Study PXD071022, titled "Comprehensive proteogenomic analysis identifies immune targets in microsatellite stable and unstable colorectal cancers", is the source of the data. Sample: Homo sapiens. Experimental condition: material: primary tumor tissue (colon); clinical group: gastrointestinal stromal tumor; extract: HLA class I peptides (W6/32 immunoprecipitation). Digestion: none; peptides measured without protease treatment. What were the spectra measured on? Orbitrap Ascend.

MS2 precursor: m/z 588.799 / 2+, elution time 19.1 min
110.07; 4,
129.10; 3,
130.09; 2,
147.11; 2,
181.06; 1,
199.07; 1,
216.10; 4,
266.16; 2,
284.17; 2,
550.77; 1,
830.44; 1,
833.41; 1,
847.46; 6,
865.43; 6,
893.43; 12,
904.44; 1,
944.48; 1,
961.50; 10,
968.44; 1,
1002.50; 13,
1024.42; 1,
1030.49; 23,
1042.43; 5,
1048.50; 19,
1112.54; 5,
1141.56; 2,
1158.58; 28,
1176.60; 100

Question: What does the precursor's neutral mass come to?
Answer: 1175.583 Da, found by subtracting 1.00728 from the m/z and multiplying the difference by 2.

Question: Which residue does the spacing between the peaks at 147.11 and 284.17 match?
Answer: Here the gap is 137.06, a match for histidine (H) with its residue mass of 137.06.

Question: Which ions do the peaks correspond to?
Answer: 147.11 y(1); 284.17 y(2); 847.46 y(6); 961.50 y(7); 216.10 b(2); 893.43 b(7); 1030.49 b(8); 129.10 y(1)-18; 130.09 y(1)-17; 266.16 y(2)-18; 830.44 y(6)-17; 944.48 y(7)-17; 199.07 b(2)-17; 865.43 a(7); 1002.50 a(8); 1176.60 precursor; 110.07 immonium H

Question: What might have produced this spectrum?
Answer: SQNPRFYHK
Match confidence: almost certain
Could also be: none